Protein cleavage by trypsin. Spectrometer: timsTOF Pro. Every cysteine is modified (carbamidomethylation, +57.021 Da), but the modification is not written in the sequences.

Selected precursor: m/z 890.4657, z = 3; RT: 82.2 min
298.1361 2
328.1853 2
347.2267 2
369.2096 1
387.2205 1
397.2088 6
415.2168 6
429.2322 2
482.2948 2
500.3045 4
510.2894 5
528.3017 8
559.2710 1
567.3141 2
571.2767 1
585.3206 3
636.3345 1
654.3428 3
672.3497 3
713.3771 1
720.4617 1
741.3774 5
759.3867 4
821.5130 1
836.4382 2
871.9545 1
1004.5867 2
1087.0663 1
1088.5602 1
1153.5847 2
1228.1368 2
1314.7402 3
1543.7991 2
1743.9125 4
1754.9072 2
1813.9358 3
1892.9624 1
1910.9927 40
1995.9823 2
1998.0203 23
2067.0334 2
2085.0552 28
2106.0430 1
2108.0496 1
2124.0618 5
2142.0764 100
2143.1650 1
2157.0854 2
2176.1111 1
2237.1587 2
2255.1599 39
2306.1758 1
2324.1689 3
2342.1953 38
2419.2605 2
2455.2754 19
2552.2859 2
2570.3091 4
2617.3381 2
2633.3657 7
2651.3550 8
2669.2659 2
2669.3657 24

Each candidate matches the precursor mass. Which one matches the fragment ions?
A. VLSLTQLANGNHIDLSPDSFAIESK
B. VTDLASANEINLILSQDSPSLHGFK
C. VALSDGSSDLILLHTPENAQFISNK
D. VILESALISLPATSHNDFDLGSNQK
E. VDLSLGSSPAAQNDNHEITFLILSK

Choose E, VDLSLGSSPAAQNDNHEITFLILSK.

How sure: 0.99
Labelled peaks: 328.1853 b3 | 347.2267 y3 | 387.2205 a4 | 397.2088 b4-18 | 415.2168 b4 | 429.2322 internal DLSL | 500.3045 a5 | 510.2894 b5-18 | 528.3017 b5 | 567.3141 b6-18 | 585.3206 b6 | 654.3428 b7-18 | 672.3497 b7 | 720.4617 y6 | 741.3774 b8-18 | 759.3867 b8 | 821.5130 y7 | 836.4382 y14^2+ | 871.9545 y15^2+ | 1228.1368 y23^2+ | 1314.7402 y11 | 1543.7991 y13 | 1813.9358 y16 | 1892.9624 y17-18 | 1910.9927 y17 | 1998.0203 y18 | 2067.0334 y19-18 | 2085.0552 y19 | 2124.0618 y20-18 | 2142.0764 y20 | 2237.1587 y21-18 | 2255.1599 y21 | 2324.1689 y22-18 | 2342.1953 y22 | 2455.2754 y23 | 2552.2859 y24-18 | 2570.3091 y24 | 2669.3657 prec